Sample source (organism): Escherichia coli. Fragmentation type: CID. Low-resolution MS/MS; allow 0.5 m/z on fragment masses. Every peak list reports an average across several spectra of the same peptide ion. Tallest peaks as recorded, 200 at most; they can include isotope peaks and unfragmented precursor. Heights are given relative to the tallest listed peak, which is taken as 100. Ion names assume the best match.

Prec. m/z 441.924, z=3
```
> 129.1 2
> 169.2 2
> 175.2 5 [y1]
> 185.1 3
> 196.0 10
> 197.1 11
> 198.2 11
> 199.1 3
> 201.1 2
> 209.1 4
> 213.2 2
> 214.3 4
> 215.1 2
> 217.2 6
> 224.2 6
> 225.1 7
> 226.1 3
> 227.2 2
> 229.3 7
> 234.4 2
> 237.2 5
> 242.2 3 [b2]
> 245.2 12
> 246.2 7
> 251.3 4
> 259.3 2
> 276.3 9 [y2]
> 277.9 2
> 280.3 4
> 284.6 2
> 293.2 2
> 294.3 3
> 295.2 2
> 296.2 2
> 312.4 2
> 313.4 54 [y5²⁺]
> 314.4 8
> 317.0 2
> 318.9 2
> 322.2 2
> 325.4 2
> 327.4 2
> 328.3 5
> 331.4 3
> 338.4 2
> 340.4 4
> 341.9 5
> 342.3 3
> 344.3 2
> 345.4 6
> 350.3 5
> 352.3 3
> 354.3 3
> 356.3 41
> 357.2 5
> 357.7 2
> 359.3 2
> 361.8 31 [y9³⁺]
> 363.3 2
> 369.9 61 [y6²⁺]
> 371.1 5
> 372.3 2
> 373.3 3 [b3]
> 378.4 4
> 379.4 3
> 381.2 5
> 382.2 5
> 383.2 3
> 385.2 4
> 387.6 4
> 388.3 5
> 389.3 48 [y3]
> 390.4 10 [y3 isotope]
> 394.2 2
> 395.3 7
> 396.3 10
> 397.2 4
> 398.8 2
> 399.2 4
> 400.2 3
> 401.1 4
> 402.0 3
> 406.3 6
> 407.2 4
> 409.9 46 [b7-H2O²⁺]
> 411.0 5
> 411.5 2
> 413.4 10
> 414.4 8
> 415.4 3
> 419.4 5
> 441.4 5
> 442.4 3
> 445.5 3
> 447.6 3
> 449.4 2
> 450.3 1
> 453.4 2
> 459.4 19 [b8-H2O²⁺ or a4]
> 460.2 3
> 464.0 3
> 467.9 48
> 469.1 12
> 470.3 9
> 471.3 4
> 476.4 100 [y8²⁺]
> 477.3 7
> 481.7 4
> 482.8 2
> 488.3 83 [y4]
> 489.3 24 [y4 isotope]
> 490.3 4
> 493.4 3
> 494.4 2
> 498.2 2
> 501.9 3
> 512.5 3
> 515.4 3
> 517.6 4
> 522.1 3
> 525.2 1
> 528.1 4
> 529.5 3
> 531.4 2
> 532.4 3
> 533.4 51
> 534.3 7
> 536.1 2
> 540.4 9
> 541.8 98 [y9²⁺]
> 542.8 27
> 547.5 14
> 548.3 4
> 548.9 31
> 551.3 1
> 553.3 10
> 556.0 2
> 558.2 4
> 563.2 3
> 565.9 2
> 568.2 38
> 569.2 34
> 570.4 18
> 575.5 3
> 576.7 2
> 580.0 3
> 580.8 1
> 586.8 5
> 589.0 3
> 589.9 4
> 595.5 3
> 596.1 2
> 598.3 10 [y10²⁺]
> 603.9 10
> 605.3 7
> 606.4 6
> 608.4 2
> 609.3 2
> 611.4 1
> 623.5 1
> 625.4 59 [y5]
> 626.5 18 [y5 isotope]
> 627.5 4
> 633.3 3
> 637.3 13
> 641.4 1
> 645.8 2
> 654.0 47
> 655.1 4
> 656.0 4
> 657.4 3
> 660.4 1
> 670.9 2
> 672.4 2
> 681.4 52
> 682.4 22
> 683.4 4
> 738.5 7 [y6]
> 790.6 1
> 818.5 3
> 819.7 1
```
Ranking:
- QLMNVLHVITR | 99%
Formula: C58H102N18O15S
Share of listed intensity explained: 41%
From protein: Glycogen phosphorylase (glgP, P0AC86)
Protein positions: 558-568
Organism: Escherichia coli
Residues whose order the peaks leave open: N4-V5